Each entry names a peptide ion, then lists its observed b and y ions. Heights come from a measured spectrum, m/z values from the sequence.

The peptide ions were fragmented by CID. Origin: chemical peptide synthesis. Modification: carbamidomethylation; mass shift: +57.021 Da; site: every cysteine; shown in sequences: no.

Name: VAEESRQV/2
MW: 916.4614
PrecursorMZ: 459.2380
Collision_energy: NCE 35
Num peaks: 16
171.113 43 b2
246.145 9 y2
300.155 17 b3
309.664 3 y5++
374.185 28 y6++
400.698 68 b7++
402.246 23 y3
409.704 10 y7++
429.198 28 b4
489.278 44 y4
516.230 6 b5
618.321 47 y5
672.331 19 b6
747.363 100 y6
800.390 8 b7
818.400 16 y7

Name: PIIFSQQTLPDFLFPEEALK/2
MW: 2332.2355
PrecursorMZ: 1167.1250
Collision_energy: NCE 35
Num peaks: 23
471.297 2 b4
558.329 2 b5
686.387 33 b6
814.446 9 b7
833.440 19 y7
888.464 1 y15++
915.493 9 b8
931.980 1 y16++
946.524 7 y8
1005.515 1 y17++
1028.578 28 b9
1062.057 2 y18++
1093.593 7 y9
1208.620 2 y10
1240.657 2 b11
1305.672 100 y11
1387.726 2 b12
1418.757 15 y12
1500.810 6 b13
1519.804 13 y13
1647.878 14 b14
1775.921 1 y15
1862.953 3 y16

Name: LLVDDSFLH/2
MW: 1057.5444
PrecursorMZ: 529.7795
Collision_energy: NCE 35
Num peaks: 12
227.175 41 b2
326.244 8 b3
416.229 2 y3
416.695 11 y7++
441.271 5 b4
473.237 4 y8++
503.261 6 y4
556.298 3 b5
618.288 7 y5
733.315 32 y6
832.384 100 y7
945.468 3 y8

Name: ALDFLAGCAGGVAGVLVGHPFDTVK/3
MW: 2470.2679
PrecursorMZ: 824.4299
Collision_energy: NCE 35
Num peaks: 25
300.155 3 b3
447.224 8 b4
560.308 11 b5
631.345 19 b6
634.854 1 y12++
670.372 2 y13++
688.366 6 b7
706.377 2 y6
719.906 2 y14++
748.417 7 y15++
776.928 14 y16++
812.446 14 y17++
843.436 1 y7
848.397 4 b8
892.462 14 y18++
900.457 2 y8
919.434 5 b9
920.972 100 y19++
956.491 79 y20++
976.456 1 b10
999.526 1 y9
1013.033 19 y21++
1086.567 2 y22++
1112.610 1 y10
1144.081 7 y23++

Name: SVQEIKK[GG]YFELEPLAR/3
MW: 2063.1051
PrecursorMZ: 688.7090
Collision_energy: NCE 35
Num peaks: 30
228.650 1 y4++
246.156 1 y2
315.166 7 b3
359.240 2 y3
444.209 28 b4
456.293 100 y4
464.267 1 b7++
487.769 6 y8++
545.798 12 b8++
557.293 12 b5
569.301 1 y9++
585.336 53 y5
619.332 19 b9++
698.420 55 y6
740.396 21 b11++
754.417 11 y11++
804.917 33 b12++
810.959 17 y12++
827.462 46 y7
853.443 1 b13++
875.480 11 y13++
909.985 3 b14++
927.526 3 b7
939.510 13 y14++
945.504 3 b15++
974.531 30 y8
989.044 1 y15++
1090.589 7 b8
1137.594 2 y9
1237.658 2 b9

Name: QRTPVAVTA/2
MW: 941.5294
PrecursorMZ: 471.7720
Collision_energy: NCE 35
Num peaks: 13
191.103 44 y2
285.167 1 b2
290.171 5 y3
327.190 2 b6++
361.208 4 y4
376.724 24 b7++
386.215 2 b3
427.248 100 b8++
557.329 2 y6
582.336 8 b5
653.373 13 b6
658.377 2 y7
752.441 86 b7

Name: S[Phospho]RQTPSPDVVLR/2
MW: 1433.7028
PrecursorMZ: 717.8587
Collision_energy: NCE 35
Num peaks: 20
288.203 1 y2
324.107 7 b2
387.271 7 y3
452.165 1 b3
486.340 100 y4
553.213 9 b4
601.367 3 y5
634.359 73 y11++
650.266 4 b5
698.420 11 y6
737.298 1 b6
785.452 3 y7
834.351 1 b7
882.504 34 y8
949.378 38 b8
983.552 7 y9
1048.446 6 b9
1111.611 15 y10
1147.514 3 b10
1260.598 6 b11

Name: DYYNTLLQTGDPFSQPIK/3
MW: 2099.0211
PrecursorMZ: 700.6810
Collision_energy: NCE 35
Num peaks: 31
243.158 4 y4++
279.098 4 b2
357.250 19 y3
360.208 2 y6++
408.734 100 y7++
442.161 8 b3
466.248 8 y8++
485.308 8 y4
494.759 6 y9++
545.282 23 y10++
556.204 4 b4
572.340 17 y5
609.312 23 y11++
657.251 15 b5
665.854 60 y12++
719.409 11 y6
722.396 4 y13++
770.336 8 b6
772.920 8 y14++
816.461 66 y7
829.941 11 y15++
883.420 6 b7
911.473 13 y16++
931.488 15 y8
988.510 11 y9
993.004 2 y17++
1011.478 8 b8
1089.557 11 y10
1112.526 4 b9
1169.547 2 b10
1284.574 9 b11

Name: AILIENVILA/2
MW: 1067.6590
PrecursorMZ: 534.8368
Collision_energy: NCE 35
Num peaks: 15
185.128 17 b2
203.139 43 y2
298.213 27 b3
316.223 20 y3
411.297 33 b4
415.292 17 y4
529.334 23 y5
540.339 13 b5
654.382 30 b6
658.377 17 y6
753.451 33 b7
771.461 17 y7
866.535 100 b8
884.545 7 y8
979.619 7 b9

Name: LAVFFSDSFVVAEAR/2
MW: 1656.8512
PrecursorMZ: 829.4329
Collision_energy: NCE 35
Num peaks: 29
246.156 8 y2
284.197 9 b3
375.199 24 y3
431.265 9 b4
446.236 56 y4
497.254 2 y9++
545.304 57 y5
578.334 23 b5
614.304 3 y11++
644.373 40 y6
665.366 8 b6
687.838 12 y12++
737.372 24 y13++
772.891 2 y14++
780.393 13 b7
791.441 24 y7
867.425 9 b8
878.473 27 y8
993.500 33 y9
1014.493 16 b9
1080.532 100 y10
1113.562 32 b10
1212.630 33 b11
1227.600 69 y11
1283.667 16 b12
1374.669 35 y12
1412.710 10 b13
1473.737 3 y13
1483.747 4 b14

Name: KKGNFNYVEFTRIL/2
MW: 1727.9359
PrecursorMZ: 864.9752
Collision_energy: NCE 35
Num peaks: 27
257.197 1 b2
314.219 1 b3
401.287 4 y3
428.262 3 b4
502.335 7 y4
540.777 2 b9++
575.330 4 b5
614.311 1 b10++
649.403 25 y5
664.835 2 b11++
689.373 6 b6
742.886 27 b12++
778.446 23 y6
799.428 40 b13++
800.928 100 y13++
852.436 5 b7
877.514 14 y7
951.505 9 b8
1040.578 18 y8
1080.547 13 b9
1154.620 18 y9
1227.616 4 b10
1301.689 11 y10
1328.663 2 b11
1415.732 6 y11
1472.753 39 y12
1600.848 2 y13

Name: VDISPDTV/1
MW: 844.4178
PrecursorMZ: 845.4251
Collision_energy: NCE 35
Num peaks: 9
334.161 1 y3
415.219 7 b4
431.214 100 y4
512.271 4 b5
518.246 31 y5
627.298 9 b6
631.330 10 y6
728.346 63 b7
746.357 7 y7

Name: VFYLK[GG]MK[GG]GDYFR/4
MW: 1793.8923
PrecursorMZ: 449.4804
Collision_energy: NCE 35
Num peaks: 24
243.129 3 y3++
247.144 13 b2
322.187 6 y2
329.153 1 y5++
380.207 4 b7+++
383.218 4 b5++
399.215 1 b8+++
410.207 5 b3
424.877 17 y8+++
437.557 9 b9+++
462.571 4 y9+++
485.251 8 y3
491.911 2 b10+++
515.742 26 y7++
516.926 100 y10+++
523.292 3 b4
565.949 29 y11+++
569.807 2 b7++
598.318 2 b8++
600.278 4 y4
636.811 11 y8++
655.832 2 b9++
657.299 9 y5
693.353 5 y9++